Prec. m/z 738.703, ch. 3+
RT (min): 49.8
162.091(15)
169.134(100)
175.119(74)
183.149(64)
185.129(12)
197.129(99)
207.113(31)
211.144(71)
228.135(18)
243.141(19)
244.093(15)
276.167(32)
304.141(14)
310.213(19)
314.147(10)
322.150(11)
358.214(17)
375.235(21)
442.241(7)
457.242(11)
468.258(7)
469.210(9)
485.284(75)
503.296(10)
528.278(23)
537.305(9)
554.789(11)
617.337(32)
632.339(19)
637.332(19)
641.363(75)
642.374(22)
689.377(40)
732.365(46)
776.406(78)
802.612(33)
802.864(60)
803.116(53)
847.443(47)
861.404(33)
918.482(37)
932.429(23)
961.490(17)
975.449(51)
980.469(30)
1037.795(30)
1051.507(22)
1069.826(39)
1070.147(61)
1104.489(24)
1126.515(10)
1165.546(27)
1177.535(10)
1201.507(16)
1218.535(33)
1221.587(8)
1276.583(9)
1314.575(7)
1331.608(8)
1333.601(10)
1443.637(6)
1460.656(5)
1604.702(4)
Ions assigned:
y1+	175.119
y2+	276.167
y3-NH3+	358.214
y3+	375.235
b4+	457.242
y4-H2O+	485.284
y4+	503.296
b5+	528.278
y5+	617.337
b6+	641.363
y6+	732.365
y7+	861.404
y8+	975.449
y9+	1104.489
y10-NH3+	1201.507
y10+	1218.535
y11+	1331.608
y12-NH3+	1443.637
y12+	1460.656
Best match: NKDVAIIELNENEDNQVTR
How sure: 0.99
Monoisotopic mass: 2213.0924 Da
Explained intensity: 32%
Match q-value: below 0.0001
Protein match: Bromodomain adjacent to zinc finger domain protein 2B (Baz2b, A2AUY4)
Neutral mass: 2213.087 Da

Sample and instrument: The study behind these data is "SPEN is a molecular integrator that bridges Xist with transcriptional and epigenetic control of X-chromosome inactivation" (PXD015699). The material is from Mus musculus. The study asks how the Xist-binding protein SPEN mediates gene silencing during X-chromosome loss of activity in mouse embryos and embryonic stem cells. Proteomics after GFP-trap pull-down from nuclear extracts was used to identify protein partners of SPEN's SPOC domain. The sample: material: nuclear extract; extract: GFP-trap immunoprecipitate. Digestion enzyme: trypsin. Data were collected with HCD fragmentation on Q Exactive HF-X.